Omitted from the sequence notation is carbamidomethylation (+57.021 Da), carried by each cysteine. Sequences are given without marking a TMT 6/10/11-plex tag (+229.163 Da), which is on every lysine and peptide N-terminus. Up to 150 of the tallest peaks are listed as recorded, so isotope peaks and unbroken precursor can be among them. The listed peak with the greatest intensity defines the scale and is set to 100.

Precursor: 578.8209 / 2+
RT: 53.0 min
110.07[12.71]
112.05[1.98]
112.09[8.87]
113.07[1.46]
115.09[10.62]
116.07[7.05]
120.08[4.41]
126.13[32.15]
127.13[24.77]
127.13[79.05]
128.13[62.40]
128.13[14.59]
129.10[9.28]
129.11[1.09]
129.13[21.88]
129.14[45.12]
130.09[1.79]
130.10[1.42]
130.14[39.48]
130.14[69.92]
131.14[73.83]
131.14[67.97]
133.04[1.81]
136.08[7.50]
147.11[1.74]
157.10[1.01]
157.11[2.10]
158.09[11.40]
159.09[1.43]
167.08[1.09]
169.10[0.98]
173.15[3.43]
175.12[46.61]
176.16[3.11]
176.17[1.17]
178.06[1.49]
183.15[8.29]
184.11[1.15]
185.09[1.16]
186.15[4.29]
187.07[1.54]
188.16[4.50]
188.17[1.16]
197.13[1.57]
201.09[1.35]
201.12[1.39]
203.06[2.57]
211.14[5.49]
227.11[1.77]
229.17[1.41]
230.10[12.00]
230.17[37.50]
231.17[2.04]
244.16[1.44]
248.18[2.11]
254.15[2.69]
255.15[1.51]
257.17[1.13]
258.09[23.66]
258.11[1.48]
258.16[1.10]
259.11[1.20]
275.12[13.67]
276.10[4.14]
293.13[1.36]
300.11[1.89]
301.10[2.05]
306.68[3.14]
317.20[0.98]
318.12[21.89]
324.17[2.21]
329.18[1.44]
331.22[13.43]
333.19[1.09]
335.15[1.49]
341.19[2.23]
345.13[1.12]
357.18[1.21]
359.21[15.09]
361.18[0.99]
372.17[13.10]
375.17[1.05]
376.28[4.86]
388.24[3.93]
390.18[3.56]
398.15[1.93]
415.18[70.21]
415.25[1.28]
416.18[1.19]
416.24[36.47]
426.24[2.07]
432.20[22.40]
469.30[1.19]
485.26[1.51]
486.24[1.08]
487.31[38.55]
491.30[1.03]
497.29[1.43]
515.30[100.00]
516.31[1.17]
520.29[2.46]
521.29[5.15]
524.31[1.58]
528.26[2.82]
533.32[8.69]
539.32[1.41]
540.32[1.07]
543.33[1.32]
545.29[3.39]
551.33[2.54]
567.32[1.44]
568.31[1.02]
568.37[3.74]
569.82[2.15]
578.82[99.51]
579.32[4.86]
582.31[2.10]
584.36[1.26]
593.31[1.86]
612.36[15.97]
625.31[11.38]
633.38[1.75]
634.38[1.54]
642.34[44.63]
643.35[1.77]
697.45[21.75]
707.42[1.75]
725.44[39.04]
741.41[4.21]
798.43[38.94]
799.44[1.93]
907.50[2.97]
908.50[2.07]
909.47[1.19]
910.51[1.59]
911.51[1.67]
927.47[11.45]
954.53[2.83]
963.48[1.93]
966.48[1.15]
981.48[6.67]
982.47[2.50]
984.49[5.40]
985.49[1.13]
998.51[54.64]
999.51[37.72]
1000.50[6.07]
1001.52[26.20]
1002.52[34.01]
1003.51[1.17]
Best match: EGVPLPCR
ID confidence: 99%
Also possible: n/a
Mods: only the fixed ones
Calculated mass: 1155.6273 Da
Precursor error: -0.1 ppm
Intensity explained: 77%
Bond coverage: 7 of 7
Protein match: Large ribosomal subunit protein uL11m (mRpL11, Q9VFJ2)
Protein positions: 66-73
Protein's organism: Drosophila melanogaster
Annotated peaks: b3 (515.30); p²⁺ (578.82); tag reporter (127.13); tag reporter (131.14); y3-NH3 (415.18); tag reporter (130.14); tag reporter (131.14); tag reporter (128.13); y1 (175.12); tag reporter (129.14); y5 (642.34); tag reporter (130.14); b5 (725.44); y7 (798.43); a3 (487.31); whole tag (230.17); b2 (416.24); tag reporter (126.13); tag reporter (127.13); internal-PC (258.09); y3 (432.20); y2-NH3 (318.12); tag reporter (129.13); a5 (697.45); b4 (612.36); b1 (359.21); tag reporter (128.13); a1 (331.22); internal-PC-CO (230.10); y1-NH3 (158.09); y5-NH3 (625.31); internal-GV-CO (129.10); immonium R-NH3 (112.09); internal-PL-CO (183.15); internal-PL (211.14); p²⁺ 13C (579.32); y6 (741.41); a2 (388.24); y4 (545.29); y4-NH3 (528.26); internal-GVP (254.15); p-H2O²⁺ (569.82); y1-H2O (157.11); whole tag 13C (231.17); y7 13C (799.44); immonium C(cam) (133.04); y5 13C (643.35); b5-H2O (707.42); internal-VP (197.13); y2 (335.15); b3-H2O (497.29); a4 (584.36); y3-NH3 13C (416.18); b3 13C (516.31); immonium R (129.11); internal-GV (157.10)

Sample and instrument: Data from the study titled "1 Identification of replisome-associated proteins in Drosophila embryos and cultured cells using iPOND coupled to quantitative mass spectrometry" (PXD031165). Biological source: Drosophila melanogaster. Recorded for this sample: extract: iPOND streptavidin pull-down of EdU-labelled nascent chromatin; multiplexed conditions: EdU pulse and thymidine chase replicates. Proteolysis was carried out with trypsin. Fragmentation technique: HCD.